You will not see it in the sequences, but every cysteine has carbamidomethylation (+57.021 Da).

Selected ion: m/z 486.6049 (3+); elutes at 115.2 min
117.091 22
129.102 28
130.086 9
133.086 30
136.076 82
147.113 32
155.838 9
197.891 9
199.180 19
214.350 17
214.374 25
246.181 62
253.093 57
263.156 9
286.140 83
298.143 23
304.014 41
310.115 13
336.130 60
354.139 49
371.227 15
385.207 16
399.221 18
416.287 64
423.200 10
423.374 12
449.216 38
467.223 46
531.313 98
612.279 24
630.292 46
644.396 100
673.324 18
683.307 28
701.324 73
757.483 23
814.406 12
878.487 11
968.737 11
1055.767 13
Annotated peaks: 147.113 [y1]; 246.181 [y2]; 416.287 [y4]; 531.313 [y5]; 644.396 [y6]; 757.483 [y7]; 253.093 [b2]; 354.139 [b3]; 467.223 [b4]; 630.292 [b5]; 701.324 [b6]; 814.406 [b7]; 129.102 [y1-H2O]; 130.086 [y1-NH3]; 336.130 [b3-H2O]; 449.216 [b4-H2O]; 612.279 [b5-H2O]; 683.307 [b6-H2O]; 673.324 [a6]; 286.140 [internal IDG]; 385.207 [internal DGIV]; 399.221 [internal LIDG]; 136.076 [Imm-Y]
Likeliest peptide: DHTIYALIDGIVK (99%)
Modified residues: none
Calculated monoisotopic mass: 1456.7926 Da
Organism: Helicobacter cinaedi

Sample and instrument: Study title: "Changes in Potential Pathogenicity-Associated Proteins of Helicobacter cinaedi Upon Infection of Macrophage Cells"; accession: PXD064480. The sample material stems from Helicobacter cinaedi CCUG 18818 = ATCC BAA-847. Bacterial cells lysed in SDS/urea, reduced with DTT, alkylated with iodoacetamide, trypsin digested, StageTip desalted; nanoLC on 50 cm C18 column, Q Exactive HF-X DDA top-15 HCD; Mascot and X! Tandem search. Experimental condition: strain: ATCC BAA-847. Peptides were generated by digestion with trypsin.